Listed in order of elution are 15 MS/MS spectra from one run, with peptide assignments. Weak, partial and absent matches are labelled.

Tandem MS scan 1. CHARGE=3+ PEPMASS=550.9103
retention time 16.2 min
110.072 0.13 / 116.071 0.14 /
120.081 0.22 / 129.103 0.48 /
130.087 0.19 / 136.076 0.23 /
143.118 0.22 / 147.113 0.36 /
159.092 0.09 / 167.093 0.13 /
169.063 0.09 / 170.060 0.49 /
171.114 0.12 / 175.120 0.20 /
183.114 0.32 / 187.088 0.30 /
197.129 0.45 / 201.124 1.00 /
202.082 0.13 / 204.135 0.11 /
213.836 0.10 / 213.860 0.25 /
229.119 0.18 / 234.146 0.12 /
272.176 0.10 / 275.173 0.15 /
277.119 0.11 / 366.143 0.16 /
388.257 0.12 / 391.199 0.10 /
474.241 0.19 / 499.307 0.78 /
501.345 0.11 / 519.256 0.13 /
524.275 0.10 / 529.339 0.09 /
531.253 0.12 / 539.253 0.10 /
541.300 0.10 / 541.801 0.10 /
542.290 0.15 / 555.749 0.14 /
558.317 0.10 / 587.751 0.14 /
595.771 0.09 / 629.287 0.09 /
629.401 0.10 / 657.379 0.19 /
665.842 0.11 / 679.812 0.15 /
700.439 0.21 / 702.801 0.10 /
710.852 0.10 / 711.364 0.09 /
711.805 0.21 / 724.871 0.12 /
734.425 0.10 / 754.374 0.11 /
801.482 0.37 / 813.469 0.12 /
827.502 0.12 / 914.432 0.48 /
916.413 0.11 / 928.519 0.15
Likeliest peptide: none found
Observed mass: 1649.709 Da

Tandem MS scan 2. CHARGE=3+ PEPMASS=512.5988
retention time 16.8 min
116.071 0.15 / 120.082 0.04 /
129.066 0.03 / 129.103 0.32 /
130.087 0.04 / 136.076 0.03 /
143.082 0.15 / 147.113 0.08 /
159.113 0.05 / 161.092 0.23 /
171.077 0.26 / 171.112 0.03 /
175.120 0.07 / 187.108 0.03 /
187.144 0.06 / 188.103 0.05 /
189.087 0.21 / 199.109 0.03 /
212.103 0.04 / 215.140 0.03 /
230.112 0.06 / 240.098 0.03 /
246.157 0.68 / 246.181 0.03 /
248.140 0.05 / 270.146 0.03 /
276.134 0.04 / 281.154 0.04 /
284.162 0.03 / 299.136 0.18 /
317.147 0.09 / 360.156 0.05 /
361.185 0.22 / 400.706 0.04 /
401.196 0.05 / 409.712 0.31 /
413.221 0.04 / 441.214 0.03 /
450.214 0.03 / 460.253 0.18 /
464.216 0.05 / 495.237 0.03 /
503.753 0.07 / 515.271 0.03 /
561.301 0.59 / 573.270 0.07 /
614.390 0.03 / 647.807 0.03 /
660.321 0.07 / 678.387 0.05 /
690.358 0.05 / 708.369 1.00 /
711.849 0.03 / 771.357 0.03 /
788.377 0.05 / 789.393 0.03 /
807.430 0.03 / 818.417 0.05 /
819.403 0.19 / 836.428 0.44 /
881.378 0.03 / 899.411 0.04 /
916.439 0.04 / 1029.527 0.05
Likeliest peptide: IKPTC[+57.0215]EETM[+15.9949]LAVK
Confidence in the match: 0.90
Not ruled out: none in contention
Chemical formula: C65H114N16O22S2
Bond coverage: 7 of 12
Observed mass: 1534.775 Da
Termini: one end was not made by the enzyme
Fragment matches: 129.103 -> y1-H2O; 130.087 -> y1-NH3; 147.113 -> y1; 159.113 -> y3^2+; 246.181 -> y2; 614.390 -> y6-CH4SO; 647.807 -> y11^2+; 678.387 -> y6; 711.849 -> y12^2+; 807.430 -> y7

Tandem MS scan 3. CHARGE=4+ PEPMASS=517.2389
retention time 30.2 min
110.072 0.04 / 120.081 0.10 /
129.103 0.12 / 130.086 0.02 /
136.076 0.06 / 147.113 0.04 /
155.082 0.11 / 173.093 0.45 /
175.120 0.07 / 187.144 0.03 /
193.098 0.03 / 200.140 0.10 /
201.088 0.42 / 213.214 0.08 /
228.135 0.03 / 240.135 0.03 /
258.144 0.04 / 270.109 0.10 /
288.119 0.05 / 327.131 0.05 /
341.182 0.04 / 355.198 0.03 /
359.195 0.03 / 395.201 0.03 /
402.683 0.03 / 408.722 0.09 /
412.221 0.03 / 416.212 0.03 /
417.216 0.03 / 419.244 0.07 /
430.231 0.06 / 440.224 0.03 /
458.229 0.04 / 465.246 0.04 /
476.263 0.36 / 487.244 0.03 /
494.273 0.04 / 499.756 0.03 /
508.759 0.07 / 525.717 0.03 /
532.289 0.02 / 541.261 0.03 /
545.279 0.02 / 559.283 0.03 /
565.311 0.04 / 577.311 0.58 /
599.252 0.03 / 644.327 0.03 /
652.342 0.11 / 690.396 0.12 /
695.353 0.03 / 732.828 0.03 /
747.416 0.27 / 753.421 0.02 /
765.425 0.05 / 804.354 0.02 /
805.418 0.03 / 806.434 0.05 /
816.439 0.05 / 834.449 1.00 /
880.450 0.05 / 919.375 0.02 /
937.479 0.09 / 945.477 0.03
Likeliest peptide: NTGSNKPAVFMDC[+57.0215]GFH[+57.0215]AR
Confidence in the match: 0.35
Not ruled out: none in contention
Observed mass: 2064.926 Da
Fragment matches: 110.072 -> Imm-H; 120.081 -> Imm-F; 175.120 -> y1; 402.683 -> y6^2+; 499.756 -> b10-H2O^2+; 508.759 -> b10^2+; 525.717 -> y8^2+; 599.252 -> y9^2+; 644.327 -> y5; 732.828 -> y12^2+; 804.354 -> y6; 919.375 -> y7

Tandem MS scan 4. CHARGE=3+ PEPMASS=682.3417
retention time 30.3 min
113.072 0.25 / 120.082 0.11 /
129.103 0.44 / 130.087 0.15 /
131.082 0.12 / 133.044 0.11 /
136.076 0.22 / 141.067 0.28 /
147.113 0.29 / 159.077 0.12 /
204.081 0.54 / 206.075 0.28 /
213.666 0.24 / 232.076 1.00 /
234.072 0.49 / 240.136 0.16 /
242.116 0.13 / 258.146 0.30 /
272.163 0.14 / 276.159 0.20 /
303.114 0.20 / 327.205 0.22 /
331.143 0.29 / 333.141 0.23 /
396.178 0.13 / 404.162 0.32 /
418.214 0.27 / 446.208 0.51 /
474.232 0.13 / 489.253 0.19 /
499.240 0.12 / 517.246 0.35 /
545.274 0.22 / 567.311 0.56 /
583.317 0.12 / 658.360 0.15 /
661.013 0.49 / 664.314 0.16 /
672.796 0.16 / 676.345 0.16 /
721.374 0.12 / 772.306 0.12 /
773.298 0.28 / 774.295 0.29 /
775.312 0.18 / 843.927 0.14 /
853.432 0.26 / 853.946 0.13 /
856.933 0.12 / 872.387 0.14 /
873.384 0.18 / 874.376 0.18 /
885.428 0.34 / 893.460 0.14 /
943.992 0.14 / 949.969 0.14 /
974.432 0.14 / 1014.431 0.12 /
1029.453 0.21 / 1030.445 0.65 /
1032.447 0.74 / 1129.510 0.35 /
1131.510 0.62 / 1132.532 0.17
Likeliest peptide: GTTVVRPM[+15.9949]LH[+57.0215]EFVNDEK
Confidence in the match: 0.35
Not ruled out: none in contention
Observed mass: 2044.003 Da
Fragment matches: 120.082 -> Imm-F; 129.103 -> y1-H2O; 130.087 -> y1-NH3; 131.082 -> a2; 141.067 -> b2-H2O; 147.113 -> y1; 159.077 -> b2; 242.116 -> b3-H2O; 258.146 -> y2-H2O; 276.159 -> y2; 583.317 -> b10^2+; 661.013 -> precursor-CH4SO^3+; 676.345 -> precursor-H2O^3+; 721.374 -> b12^2+; 843.927 -> y13^2+; 893.460 -> y14^2+; 943.992 -> y15^2+; 949.969 -> b16^2+

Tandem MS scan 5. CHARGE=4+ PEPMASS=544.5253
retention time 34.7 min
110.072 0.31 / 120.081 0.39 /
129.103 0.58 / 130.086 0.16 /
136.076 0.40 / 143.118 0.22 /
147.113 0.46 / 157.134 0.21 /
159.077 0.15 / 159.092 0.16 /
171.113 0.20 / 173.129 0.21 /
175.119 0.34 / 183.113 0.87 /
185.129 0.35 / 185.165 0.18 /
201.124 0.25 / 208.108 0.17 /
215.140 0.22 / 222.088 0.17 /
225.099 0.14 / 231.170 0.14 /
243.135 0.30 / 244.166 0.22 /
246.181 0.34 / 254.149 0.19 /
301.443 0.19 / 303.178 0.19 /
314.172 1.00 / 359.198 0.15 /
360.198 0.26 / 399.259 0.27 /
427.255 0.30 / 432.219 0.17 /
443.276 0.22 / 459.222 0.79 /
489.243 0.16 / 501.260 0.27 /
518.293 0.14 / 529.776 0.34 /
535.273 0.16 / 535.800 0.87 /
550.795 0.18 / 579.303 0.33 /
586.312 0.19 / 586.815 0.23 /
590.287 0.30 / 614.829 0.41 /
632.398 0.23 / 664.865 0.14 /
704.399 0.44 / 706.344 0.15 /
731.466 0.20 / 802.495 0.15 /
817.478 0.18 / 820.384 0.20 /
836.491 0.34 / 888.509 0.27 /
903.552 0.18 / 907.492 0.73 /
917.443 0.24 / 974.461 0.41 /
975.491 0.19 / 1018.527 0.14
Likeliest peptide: [+57.0215]-LTVHLGEHNVAVEEGTEQR
Confidence in the match: 0.05
Not ruled out: LTVHLGEH[+57.0215]NVAVEEGTEQR (confidence 0.05); LTVHLGEHNVAVEE[+57.0215]GTEQR (confidence 0.05); LTVH[+57.0215]LGEHNVAVEEGTEQR (confidence 0.05)
The peaks do not settle the modification site.
Observed mass: 2174.072 Da
Fragment matches (first sequence): 110.072 -> Imm-H; 143.118 -> a1; 171.113 -> b1; 175.119 -> y1; 244.166 -> a2; 254.149 -> b2-H2O; 303.178 -> y2; 432.219 -> y3; 529.776 -> b9^2+; 579.303 -> b10^2+; 590.287 -> y5; 614.829 -> b11^2+

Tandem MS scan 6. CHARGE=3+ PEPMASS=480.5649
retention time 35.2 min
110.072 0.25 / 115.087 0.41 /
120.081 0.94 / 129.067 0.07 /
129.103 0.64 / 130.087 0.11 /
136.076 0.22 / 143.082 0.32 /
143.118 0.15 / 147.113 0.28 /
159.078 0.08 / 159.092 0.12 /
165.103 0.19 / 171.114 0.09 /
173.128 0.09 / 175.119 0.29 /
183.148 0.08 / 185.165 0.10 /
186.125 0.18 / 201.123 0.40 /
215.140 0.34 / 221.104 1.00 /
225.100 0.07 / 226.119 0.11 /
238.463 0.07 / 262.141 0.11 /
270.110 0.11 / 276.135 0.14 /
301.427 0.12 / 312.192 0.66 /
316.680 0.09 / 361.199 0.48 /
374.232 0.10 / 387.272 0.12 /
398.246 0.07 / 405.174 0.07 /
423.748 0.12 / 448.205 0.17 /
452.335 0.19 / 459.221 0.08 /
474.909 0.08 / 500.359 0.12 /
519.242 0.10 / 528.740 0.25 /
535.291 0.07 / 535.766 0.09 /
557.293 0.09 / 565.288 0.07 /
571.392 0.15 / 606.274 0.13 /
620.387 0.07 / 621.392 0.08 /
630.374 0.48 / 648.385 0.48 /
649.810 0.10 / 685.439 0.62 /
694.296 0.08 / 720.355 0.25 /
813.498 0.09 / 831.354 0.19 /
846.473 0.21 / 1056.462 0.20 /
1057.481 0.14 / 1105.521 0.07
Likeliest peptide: AAAGLPQHW[+31.9898]DWR
Confidence in the match: 0.85
Not ruled out: none in contention
Chemical formula: C65H90N20O18
Bond coverage: 6 of 11
Observed mass: 1438.673 Da
Fragment matches: 110.072 -> Imm-H; 115.087 -> a2; 143.082 -> b2; 159.092 -> Imm-W; 175.119 -> y1; 186.125 -> a3; 361.199 -> y2; 528.740 -> y7^2+; 694.296 -> y4; 831.354 -> y5; 1056.462 -> y7

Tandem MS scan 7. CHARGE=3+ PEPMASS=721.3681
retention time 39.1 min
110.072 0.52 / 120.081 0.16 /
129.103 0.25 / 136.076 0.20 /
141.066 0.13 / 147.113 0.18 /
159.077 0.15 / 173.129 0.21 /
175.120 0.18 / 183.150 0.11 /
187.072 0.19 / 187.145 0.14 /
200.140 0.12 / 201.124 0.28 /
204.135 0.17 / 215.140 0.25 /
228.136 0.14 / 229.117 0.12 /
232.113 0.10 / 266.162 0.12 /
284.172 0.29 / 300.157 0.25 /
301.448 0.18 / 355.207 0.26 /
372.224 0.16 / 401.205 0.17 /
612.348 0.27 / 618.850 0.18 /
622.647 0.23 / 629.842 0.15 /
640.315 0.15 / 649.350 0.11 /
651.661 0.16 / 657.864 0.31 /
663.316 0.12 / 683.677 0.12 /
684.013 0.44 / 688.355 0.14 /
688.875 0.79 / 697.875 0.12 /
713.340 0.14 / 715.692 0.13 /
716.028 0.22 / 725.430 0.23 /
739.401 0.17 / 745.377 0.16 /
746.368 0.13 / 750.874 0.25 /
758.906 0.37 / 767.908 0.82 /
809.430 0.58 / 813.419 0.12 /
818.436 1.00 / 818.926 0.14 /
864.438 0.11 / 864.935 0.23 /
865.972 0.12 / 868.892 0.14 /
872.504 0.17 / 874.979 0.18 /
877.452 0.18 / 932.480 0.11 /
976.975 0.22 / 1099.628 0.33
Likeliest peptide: LPSHNIYGLGEH[+57.0215]VHQTFR
Confidence in the match: 0.15
Not ruled out: LPSHNIYGLGEHVH[+57.0215]QTFR (confidence 0.15); LPSHNIYGLGE[+57.0215]HVHQTFR (confidence 0.05)
The peaks do not settle the modification site.
Observed mass: 2161.082 Da
Fragment matches (first sequence): 110.072 -> Imm-H; 120.081 -> Imm-F; 136.076 -> Imm-Y; 175.120 -> y1; 183.150 -> a2; 683.677 -> y17^3+; 688.355 -> y5; 715.692 -> precursor-NH3^3+; 716.028 -> precursor-NH3^3+ iso1; 750.874 -> y12^2+; 864.438 -> y14^2+

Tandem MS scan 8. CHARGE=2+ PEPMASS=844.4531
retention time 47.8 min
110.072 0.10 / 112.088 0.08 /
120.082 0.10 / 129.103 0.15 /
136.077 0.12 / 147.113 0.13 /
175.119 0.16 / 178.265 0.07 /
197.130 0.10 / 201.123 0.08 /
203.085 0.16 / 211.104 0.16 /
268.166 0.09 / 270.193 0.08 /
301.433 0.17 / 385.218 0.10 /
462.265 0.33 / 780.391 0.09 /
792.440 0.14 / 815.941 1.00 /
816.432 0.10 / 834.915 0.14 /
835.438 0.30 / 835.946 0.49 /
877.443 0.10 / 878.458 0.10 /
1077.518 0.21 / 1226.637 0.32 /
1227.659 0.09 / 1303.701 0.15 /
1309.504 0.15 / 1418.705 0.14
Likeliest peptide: IRDLLAEGSVD[+57.0215]SLSR
Confidence in the match: 0.35
Not ruled out: none in contention
Observed mass: 1686.892 Da
Fragment matches: 112.088 -> Imm-R-NH3; 175.119 -> y1; 201.123 -> internal SL; 270.193 -> b2; 385.218 -> b3; 462.265 -> y4; 835.438 -> precursor-H2O^2+; 835.946 -> precursor-NH3^2+; 877.443 -> y8; 1077.518 -> y10; 1226.637 -> b11; 1303.701 -> y12; 1418.705 -> y13

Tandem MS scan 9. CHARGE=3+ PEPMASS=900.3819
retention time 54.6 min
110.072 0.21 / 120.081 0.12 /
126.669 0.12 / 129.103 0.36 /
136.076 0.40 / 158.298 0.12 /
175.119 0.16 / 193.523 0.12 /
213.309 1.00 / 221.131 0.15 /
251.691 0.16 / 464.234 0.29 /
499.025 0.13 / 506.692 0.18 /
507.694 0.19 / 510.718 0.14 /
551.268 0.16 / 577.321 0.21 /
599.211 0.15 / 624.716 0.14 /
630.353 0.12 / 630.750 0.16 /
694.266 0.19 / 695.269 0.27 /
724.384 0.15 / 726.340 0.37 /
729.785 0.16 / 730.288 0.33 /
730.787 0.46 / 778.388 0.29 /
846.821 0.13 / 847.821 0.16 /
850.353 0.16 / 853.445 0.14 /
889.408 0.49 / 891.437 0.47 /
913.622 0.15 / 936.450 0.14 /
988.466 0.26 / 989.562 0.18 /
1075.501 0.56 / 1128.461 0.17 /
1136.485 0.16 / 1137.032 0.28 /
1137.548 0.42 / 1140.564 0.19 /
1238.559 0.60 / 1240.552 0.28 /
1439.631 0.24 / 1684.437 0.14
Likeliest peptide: MTVHC[+57.0215]PAGC[+57.0215]VM[+15.9949]EAYSVYGTETYR at M+1
Confidence in the match: 0.75
Not ruled out: M[+15.9949]TVHC[+57.0215]PAGC[+57.0215]VMEAYSVYGTETYR at M+1 (confidence 0.10)
The peaks do not settle the modification site.
Observed mass: 2698.124 Da (M+1 peak)
Fragment matches (first sequence): 110.072 -> Imm-H; 136.076 -> Imm-Y; 175.119 -> y1; 507.694 -> b9^2+; 630.750 -> b11^2+; 695.269 -> b12^2+; 726.340 -> y6; 730.787 -> b13^2+; 846.821 -> b15-H2O^2+; 889.408 -> y7; 988.466 -> y8; 1075.501 -> y9; 1238.559 -> y10

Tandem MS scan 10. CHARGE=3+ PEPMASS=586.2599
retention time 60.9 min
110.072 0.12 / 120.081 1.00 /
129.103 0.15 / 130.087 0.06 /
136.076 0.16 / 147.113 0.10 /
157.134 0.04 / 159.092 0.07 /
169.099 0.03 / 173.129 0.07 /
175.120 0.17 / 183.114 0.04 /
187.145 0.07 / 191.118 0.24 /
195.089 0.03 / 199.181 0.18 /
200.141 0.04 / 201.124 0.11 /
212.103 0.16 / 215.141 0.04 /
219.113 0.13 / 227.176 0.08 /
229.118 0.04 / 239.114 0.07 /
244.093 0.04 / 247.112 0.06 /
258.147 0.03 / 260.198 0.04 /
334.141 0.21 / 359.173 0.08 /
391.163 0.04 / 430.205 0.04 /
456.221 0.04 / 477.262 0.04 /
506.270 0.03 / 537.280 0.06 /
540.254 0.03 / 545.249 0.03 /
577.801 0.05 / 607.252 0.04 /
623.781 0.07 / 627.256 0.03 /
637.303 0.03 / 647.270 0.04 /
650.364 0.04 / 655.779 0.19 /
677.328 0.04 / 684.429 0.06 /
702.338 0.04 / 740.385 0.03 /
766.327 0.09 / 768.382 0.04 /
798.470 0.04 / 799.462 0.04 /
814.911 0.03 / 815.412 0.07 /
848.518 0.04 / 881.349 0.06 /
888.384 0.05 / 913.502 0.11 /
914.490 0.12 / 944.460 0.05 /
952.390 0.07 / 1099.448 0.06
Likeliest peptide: FADLPNFADYM[+15.9949]H[+57.0215]DK
Confidence in the match: 0.50
Not ruled out: FADLPNFADYM[+15.9949]HD[+57.0215]K (confidence 0.20)
The peaks do not settle the modification site.
Observed mass: 1755.758 Da
Fragment matches (first sequence): 110.072 -> Imm-H; 120.081 -> Imm-F; 129.103 -> y1-H2O; 130.087 -> y1-NH3; 136.076 -> Imm-Y; 147.113 -> y1; 191.118 -> a2; 201.124 -> internal DL-CO; 212.103 -> internal PN; 219.113 -> b2; 229.118 -> internal DL; 334.141 -> b3; 359.173 -> internal PNF; 456.221 -> y3; 607.252 -> y9^2+; 623.781 -> y10-CH4SO^2+; 647.270 -> y10-NH3^2+; 655.779 -> y10^2+; 766.327 -> y5; 881.349 -> y6; 888.384 -> y7-CH4SO; 952.390 -> y7; 1099.448 -> y8

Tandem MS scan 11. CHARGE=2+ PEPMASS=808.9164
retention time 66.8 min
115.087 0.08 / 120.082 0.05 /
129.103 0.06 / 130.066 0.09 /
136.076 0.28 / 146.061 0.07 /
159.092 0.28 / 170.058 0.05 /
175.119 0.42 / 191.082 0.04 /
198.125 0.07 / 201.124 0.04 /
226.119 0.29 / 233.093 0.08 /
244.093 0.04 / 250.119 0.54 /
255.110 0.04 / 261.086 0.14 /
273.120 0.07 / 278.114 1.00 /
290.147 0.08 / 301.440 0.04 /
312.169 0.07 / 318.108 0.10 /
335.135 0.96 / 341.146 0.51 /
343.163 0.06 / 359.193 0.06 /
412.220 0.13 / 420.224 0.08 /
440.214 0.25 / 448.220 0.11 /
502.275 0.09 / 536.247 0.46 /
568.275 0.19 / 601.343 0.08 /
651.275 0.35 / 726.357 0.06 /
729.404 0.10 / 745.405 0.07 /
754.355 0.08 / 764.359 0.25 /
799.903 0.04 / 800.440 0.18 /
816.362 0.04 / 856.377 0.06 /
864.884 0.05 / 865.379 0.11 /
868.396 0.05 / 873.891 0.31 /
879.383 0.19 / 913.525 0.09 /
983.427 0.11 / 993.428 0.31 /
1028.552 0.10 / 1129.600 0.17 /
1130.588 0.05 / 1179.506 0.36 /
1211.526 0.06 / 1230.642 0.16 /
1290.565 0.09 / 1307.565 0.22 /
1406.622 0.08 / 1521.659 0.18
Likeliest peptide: TN[+0.9840]GLTTDLAQVAGAAGR
Confidence in the match: 0.45
Not ruled out: none in contention
Observed mass: 1615.818 Da
Fragment matches: 175.119 -> y1; 502.275 -> y6; 601.343 -> y7; 729.404 -> y8; 800.440 -> y9; 913.525 -> y10; 1028.552 -> y11; 1129.600 -> y12; 1230.642 -> y13

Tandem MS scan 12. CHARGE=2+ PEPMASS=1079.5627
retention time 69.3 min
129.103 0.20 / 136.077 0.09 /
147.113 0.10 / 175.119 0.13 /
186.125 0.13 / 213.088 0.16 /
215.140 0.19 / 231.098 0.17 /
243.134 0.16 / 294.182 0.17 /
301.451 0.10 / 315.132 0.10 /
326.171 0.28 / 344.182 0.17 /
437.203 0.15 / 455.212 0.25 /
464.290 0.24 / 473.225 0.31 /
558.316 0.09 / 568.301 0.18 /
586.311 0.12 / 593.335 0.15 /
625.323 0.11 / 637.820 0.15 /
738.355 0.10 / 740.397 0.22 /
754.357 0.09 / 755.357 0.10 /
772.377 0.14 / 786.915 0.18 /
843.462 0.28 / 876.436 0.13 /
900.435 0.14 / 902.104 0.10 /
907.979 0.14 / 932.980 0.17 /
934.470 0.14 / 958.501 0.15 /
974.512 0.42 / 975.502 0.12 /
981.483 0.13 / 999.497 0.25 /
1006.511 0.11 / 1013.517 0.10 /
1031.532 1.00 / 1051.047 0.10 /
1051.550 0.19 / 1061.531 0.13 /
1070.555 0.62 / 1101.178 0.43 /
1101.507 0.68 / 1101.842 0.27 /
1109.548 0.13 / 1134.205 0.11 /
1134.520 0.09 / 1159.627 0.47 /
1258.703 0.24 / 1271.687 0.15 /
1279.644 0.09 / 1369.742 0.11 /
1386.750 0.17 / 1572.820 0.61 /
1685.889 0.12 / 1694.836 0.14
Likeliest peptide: ELTELGEQVKPH[+57.0215]FEGIFK
Confidence in the match: 0.75
Not ruled out: none in contention
Observed mass: 2157.111 Da
Fragment matches: 129.103 -> y1-H2O; 147.113 -> y1; 213.088 -> internal TE-H2O; 215.140 -> a2; 231.098 -> internal TE; 243.134 -> b2; 294.182 -> y2; 315.132 -> internal GEQ; 326.171 -> b3-H2O; 344.182 -> b3; 455.212 -> b4-H2O; 464.290 -> y4; 473.225 -> b4; 558.316 -> a5; 568.301 -> b5-H2O; 586.311 -> b5; 593.335 -> y5; 625.323 -> b6-H2O; 738.355 -> internal PH[+57.0215]FEGI; 740.397 -> y6; 754.357 -> b7-H2O; 772.377 -> b7; 786.915 -> y13^2+; 843.462 -> y14^2+; 876.436 -> b15^2+; 900.435 -> b8; 907.979 -> y15^2+; 932.980 -> b16^2+; 934.470 -> y7; 958.501 -> y16^2+; 981.483 -> b9-H2O; 999.497 -> b9; 1006.511 -> b17^2+; 1013.517 -> y8-H2O; 1031.532 -> y8; 1070.555 -> precursor-H2O^2+; 1159.627 -> y9; 1258.703 -> y10; 1369.742 -> y11-NH3; 1386.750 -> y11; 1572.820 -> y13; 1685.889 -> y14; 1694.836 -> b14

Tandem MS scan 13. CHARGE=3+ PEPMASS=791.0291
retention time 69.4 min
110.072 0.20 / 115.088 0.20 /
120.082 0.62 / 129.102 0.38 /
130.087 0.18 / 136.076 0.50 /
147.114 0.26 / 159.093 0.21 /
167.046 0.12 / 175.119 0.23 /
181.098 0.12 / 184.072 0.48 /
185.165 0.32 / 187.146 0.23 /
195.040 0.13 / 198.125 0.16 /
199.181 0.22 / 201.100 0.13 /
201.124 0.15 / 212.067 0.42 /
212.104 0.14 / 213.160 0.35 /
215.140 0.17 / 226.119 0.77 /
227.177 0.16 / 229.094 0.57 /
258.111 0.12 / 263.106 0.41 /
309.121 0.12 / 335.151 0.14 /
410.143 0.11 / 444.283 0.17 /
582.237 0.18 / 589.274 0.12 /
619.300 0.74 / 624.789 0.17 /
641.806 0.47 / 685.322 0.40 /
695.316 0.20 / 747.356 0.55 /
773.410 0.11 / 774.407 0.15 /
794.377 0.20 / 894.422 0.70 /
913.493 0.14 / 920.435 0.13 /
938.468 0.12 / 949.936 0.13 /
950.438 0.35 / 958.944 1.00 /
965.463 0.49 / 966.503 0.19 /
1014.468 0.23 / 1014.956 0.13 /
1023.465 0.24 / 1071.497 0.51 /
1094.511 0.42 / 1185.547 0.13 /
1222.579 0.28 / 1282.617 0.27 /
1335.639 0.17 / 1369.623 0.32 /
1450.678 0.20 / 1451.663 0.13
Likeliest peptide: NNPQPTMHDIQEAFQGNLC[+57.0215]R at M+1
Confidence in the match: 0.99
Not ruled out: none in contention
Chemical formula: C98H152N32O33S2
Bond coverage: 13 of 19
Observed mass: 2370.065 Da (M+1 peak)
Fragment matches: 110.072 -> Imm-H; 120.082 -> Imm-F; 175.119 -> y1; 198.125 -> internal PQ-CO; 201.100 -> a2; 212.067 -> b2-NH3; 212.104 -> internal NP; 226.119 -> internal PQ; 229.094 -> b2; 258.111 -> internal QE; 309.121 -> b3-NH3; 335.151 -> y2; 582.237 -> internal PTMHD; 619.300 -> y5; 695.316 -> internal PTMHDI; 747.356 -> y6; 794.377 -> y13^2+; 894.422 -> y7; 949.936 -> y16-H2O^2+; 950.438 -> y16-NH3^2+; 958.944 -> y16^2+; 965.463 -> y8; 1014.468 -> y17-NH3^2+; 1071.497 -> y18^2+; 1094.511 -> y9; 1185.547 -> precursor^2+; 1222.579 -> y10; 1335.639 -> y11; 1450.678 -> y12

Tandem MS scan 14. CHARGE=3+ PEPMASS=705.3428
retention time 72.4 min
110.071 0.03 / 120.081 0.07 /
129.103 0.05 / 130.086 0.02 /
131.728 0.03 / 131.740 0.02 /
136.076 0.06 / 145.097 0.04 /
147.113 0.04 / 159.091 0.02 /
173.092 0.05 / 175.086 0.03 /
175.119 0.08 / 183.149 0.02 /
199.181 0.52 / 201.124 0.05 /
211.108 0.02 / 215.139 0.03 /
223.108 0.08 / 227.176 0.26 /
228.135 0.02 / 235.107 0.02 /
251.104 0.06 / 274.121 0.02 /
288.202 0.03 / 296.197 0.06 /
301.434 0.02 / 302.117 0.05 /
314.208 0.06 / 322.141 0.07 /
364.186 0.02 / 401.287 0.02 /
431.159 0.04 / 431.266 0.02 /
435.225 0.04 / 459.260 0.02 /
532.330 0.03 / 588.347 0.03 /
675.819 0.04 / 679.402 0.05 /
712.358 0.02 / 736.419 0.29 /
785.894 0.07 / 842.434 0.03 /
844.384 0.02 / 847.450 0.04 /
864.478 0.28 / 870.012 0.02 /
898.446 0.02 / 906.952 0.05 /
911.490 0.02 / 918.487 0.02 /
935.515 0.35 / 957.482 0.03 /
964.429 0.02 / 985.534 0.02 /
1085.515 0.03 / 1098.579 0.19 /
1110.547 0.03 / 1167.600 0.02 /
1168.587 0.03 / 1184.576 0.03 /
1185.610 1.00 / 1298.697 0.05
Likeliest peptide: [+27.9949]-C[+57.0215]LELFAELAEDKDNYKK
Confidence in the match: 0.35
Not ruled out: none in contention
Observed mass: 2113.007 Da
Fragment matches: 120.081 -> Imm-F; 129.103 -> y1-H2O; 130.086 -> y1-NH3; 136.076 -> Imm-Y; 147.113 -> y1; 274.121 -> a2; 302.117 -> b2; 431.159 -> b3; 712.358 -> y12^2+; 785.894 -> y13^2+; 842.434 -> y14^2+; 898.446 -> y15-NH3^2+; 906.952 -> y15^2+; 1110.547 -> y9

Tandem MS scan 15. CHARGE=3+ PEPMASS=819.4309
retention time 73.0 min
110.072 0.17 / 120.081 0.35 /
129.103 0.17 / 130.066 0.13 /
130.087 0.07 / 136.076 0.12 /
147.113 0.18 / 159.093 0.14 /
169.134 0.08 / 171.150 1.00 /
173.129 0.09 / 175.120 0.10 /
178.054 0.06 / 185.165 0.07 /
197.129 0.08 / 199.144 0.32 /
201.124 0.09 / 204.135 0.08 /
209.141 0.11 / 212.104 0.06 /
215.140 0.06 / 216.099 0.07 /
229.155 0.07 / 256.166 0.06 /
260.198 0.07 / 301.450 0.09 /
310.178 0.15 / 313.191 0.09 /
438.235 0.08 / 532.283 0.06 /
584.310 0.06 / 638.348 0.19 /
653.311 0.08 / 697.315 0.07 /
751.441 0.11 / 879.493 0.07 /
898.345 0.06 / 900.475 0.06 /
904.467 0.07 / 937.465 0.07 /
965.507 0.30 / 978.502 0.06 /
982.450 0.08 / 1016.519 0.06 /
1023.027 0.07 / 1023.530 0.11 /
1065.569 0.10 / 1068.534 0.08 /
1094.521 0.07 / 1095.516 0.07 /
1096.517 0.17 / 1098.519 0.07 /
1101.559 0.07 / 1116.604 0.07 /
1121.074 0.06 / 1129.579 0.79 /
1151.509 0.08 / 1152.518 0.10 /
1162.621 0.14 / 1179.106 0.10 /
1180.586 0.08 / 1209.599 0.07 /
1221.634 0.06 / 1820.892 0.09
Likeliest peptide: VVGGVDVRPNS[+27.9949]WPWQISLQYK
Confidence in the match: 0.80
Not ruled out: none in contention
Observed mass: 2455.271 Da
Fragment matches: 129.103 -> y1-H2O; 130.087 -> y1-NH3; 136.076 -> Imm-Y; 147.113 -> y1; 159.093 -> Imm-W; 171.150 -> a2; 173.129 -> internal IS-CO; 199.144 -> b2; 201.124 -> internal IS; 212.104 -> internal PN; 256.166 -> b3; 310.178 -> y2; 313.191 -> b4; 438.235 -> y3; 638.348 -> y5; 751.441 -> y6; 879.493 -> b9; 965.507 -> y15^2+; 1023.027 -> y16^2+; 1023.530 -> y16^2+ iso1; 1065.569 -> y8; 1121.074 -> y19-NH3^2+; 1129.579 -> y19^2+; 1162.621 -> y9; 1179.106 -> y20^2+

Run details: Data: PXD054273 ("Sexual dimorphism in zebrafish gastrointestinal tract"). The sample comes from Danio rerio. The sample: material: gastrointestinal tract. The digesting enzyme was trypsin. Instrument = Q Exactive HF; fragmentation = HCD.